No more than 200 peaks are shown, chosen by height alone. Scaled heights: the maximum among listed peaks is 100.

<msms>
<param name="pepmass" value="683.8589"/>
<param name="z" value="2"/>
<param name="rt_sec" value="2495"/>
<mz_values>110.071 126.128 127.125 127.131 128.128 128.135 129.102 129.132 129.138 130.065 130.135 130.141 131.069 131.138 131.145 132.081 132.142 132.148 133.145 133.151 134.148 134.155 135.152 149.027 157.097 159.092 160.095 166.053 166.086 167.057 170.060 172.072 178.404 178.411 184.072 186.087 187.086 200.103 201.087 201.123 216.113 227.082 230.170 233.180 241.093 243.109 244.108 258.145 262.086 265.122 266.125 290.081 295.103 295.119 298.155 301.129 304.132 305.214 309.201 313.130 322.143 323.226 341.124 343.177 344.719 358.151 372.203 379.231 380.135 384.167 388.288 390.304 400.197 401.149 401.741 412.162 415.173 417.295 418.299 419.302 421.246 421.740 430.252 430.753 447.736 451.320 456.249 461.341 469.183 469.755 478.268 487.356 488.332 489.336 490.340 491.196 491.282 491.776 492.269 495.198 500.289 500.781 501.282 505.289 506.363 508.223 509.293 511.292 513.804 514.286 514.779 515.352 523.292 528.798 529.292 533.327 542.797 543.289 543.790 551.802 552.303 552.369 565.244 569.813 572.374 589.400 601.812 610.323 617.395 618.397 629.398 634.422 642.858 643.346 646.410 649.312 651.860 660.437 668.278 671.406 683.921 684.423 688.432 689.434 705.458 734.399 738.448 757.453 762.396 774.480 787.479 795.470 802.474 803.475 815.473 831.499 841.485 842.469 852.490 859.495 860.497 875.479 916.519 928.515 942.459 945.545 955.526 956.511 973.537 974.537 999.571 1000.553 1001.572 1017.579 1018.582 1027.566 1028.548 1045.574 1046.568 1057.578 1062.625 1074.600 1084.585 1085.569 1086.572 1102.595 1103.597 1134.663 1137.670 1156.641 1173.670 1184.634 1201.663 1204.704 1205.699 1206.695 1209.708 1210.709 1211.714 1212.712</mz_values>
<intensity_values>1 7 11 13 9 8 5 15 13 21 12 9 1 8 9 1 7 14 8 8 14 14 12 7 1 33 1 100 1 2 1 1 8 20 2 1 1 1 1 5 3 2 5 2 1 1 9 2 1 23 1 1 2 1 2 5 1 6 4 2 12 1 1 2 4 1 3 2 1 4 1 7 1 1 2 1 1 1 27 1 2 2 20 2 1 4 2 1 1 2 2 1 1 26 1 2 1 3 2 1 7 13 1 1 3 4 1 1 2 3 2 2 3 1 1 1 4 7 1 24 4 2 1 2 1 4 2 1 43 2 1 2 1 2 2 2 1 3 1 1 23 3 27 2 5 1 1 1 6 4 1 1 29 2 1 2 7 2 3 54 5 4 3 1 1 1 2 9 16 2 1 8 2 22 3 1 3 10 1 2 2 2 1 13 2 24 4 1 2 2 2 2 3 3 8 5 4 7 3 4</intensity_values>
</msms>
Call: [+304.2071]-LAQANGWGVM[+15.9949]
Reliability: 0.99
Mods: a TMTpro tag on the N-terminus and oxidation on M10
Calculated monoisotopic mass: 1365.7036 Da
Explained intensity: 66%
Observed mass: 1365.703 Da
Termini: one end was not made by the enzyme
Order not shown by the fragments: none
Peak annotations: 166.05 -> y1 +M[+15.9949], 265.12 -> y2 +V, 322.14 -> y3 +G, 508.22 -> y4 +W, 565.24 -> y5 +G, 418.30 -> b1 +[+304.2071]-L, 489.34 -> b2 +A, 617.40 -> b3 +Q, 688.43 -> b4 +A, 802.47 -> b5 +N, 859.50 -> b6 +G, 1045.57 -> b7 +W, 1102.60 -> b8 +G, 1201.66 -> b9 +V, 201.12 -> y2-CH4SO, 258.15 -> y3-CH4SO, 304.13 -> y3-H2O, 671.41 -> b4-NH3, 841.49 -> b6-H2O, 842.47 -> b6-NH3, 1027.57 -> b7-H2O, 1028.55 -> b7-NH3, 1084.59 -> b8-H2O, 1085.57 -> b8-NH3, 1184.63 -> b9-NH3, 390.30 -> a1, 461.34 -> a2, 589.40 -> a3, 660.44 -> a4, 774.48 -> a5, 831.50 -> a6, 1017.58 -> a7, 1074.60 -> a8, 1173.67 -> a9, 651.86 -> p-CH4SO²⁺, 129.10 -> internal GV-CO, 157.10 -> internal GV, 172.07 -> internal NG, 186.09 -> internal AN, 200.10 -> internal AQ, 216.11 -> internal GW-CO, 243.11 -> internal ANG, 244.11 -> internal GW, 301.13 -> internal GWG, 343.18 -> internal WGV, 358.15 -> internal NGW, 400.20 -> internal GWGV, 415.17 -> internal NGWG, 159.09 -> imm(W), 305.21 -> intact tag, 126.13 -> reporter ion, 127.13 -> reporter ion, 127.13 -> reporter ion, 128.13 -> reporter ion, 128.14 -> reporter ion, 129.13 -> reporter ion, 129.14 -> reporter ion, 130.14 -> reporter ion, 130.14 -> reporter ion, 131.14 -> reporter ion, 131.15 -> reporter ion, 132.14 -> reporter ion, 132.15 -> reporter ion, 133.15 -> reporter ion, 133.15 -> reporter ion, 134.15 -> reporter ion, 134.16 -> reporter ion, 135.15 -> reporter ion, 160.10 -> imm(W)+i, 167.06 -> y1+i, 266.13 -> y2+i, 419.30 -> b1+i, 490.34 -> b2+i, 618.40 -> b3+i, 689.43 -> b4+i, 803.48 -> b5+i, 860.50 -> b6+i, 1018.58 -> a7+i, 1046.57 -> b7+i, 1086.57 -> b8-NH3+i, 1103.60 -> b8+i

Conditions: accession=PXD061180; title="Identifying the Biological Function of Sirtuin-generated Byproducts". organism=Homo sapiens. Sample details: strain: HCT116; material: cell lysate; extract: soluble fraction after 48-58 °C heat gradient; multiplexed treatments: water control, O-acetyl-ADP-ribose, ADP-ribose, nicotinamide, NAD, AMP (1 mM each). enzyme=trypsin. Acquisition: HCD on Orbitrap Fusion Lumos.